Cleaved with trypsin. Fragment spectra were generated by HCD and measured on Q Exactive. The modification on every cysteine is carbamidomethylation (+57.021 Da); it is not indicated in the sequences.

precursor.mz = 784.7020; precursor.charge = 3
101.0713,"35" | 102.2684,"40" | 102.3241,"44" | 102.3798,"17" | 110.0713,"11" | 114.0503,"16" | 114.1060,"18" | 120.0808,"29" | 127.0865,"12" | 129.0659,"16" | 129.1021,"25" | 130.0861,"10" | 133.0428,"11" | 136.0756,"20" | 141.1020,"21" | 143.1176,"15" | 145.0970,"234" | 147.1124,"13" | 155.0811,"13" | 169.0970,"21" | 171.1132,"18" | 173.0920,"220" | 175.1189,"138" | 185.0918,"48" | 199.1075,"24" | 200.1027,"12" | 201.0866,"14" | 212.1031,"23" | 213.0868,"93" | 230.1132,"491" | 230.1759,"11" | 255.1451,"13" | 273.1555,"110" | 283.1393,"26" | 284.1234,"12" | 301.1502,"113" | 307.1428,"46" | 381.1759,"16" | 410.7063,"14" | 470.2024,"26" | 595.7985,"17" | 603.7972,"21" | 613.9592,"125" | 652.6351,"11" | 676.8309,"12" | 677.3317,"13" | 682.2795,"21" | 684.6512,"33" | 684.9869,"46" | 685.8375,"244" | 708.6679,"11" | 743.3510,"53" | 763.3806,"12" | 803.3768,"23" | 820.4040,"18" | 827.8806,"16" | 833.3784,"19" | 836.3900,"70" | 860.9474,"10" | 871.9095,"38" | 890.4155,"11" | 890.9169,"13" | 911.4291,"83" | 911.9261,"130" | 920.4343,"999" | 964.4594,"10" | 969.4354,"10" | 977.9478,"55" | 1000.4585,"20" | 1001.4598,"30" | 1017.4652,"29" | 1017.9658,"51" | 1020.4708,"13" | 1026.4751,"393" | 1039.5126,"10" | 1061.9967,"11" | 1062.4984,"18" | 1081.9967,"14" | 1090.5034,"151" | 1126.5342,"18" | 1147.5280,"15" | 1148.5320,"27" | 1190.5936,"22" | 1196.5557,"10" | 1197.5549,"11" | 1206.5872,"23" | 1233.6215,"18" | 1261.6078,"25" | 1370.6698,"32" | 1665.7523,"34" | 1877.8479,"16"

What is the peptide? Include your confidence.
TAGAPDPAWDWQHVGPGYRDR [high]

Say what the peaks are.
101.0713 (immonium Q); 110.0713 (immonium H); 129.0659 (internal AG); 136.0756 (immonium Y); 141.1020 (internal AP-CO); 145.0970 (a(2)); 155.0811 (b(2)-H2O); 169.0970 (internal AP); 173.0920 (b(2)); 175.1189 (y(1)); 185.0918 (internal PD-CO); 200.1027 (internal AGA); 212.1031 (b(3)-H2O); 213.0868 (internal PD); 230.1132 (b(3)); 273.1555 (a(4)); 283.1393 (b(4)-H2O); 284.1234 (internal APD); 301.1502 (b(4)); 381.1759 (internal APDP); 410.7063 (y(7)^2); 470.2024 (internal DPAW); 676.8309 (y(11)-H2O^2); 677.3317 (y(11)-H2O^2 isotope); 682.2795 (internal PDPAWD); 685.8375 (y(11)^2); 743.3510 (y(12)^2); 763.3806 (y(6)); 803.3768 (y(7)-NH3); 820.4040 (y(7)); 827.8806 (y(13)-NH3^2); 836.3900 (y(13)^2); 871.9095 (y(14)^2); 911.4291 (y(15)-H2O^2); 911.9261 (y(15)-NH3^2); 920.4343 (y(15)^2); 969.4354 (y(16)-NH3^2); 977.9478 (y(16)^2); 1017.4652 (y(17)-H2O^2); 1017.9658 (y(17)-NH3^2); 1026.4751 (y(17)^2); 1039.5126 (y(9)-NH3); 1061.9967 (y(18)^2); 1062.4984 (y(18)^2 isotope); 1081.9967 (y(19)-NH3^2); 1090.5034 (y(19)^2); 1370.6698 (y(11))

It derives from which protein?
Nucleolar protein 3 (NOL3, O60936), residues 83 to 103.

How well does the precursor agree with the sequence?
Calc. m/z 784.7017, error +0.4 ppm.

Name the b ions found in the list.
b2, b3 and b4.